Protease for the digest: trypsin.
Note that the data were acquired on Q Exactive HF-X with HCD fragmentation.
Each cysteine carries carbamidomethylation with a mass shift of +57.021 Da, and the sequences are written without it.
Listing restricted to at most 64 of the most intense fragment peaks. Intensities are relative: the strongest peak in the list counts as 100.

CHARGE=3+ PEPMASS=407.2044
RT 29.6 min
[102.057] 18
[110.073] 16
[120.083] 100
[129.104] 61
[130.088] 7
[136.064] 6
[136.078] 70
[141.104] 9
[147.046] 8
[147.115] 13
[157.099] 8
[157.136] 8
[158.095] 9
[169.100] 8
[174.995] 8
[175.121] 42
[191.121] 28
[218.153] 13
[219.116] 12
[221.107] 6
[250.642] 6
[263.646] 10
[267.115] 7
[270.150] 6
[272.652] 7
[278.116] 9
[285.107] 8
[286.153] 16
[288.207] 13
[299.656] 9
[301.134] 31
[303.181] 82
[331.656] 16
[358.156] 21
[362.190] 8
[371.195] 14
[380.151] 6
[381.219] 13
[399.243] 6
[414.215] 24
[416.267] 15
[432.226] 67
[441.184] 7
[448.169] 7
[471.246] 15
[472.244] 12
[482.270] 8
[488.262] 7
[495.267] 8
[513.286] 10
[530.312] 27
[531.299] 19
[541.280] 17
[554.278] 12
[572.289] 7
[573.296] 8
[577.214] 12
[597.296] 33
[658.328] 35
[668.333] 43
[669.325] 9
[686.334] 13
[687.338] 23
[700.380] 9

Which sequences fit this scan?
{"YM(+15.99)HEINQLR": "fairly high"}

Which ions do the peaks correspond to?
175.121 (y1); 288.207 (y2); 416.267 (y3); 530.312 (y4); 448.169 (b3); 577.214 (b4); 158.095 (y1-NH3); 399.243 (y3-NH3); 513.286 (y4-NH3); 102.057 (immonium E); 110.073 (immonium H); 136.078 (immonium Y)
Probable second peptide in the scan: YHGLTNVEQR/3 at m/z 406.21, with 301.134 (b2); 303.181 (y2); 358.156 (b3); 432.226 (y3); 531.299 (y4); 572.289 (b5); 686.334 (b6)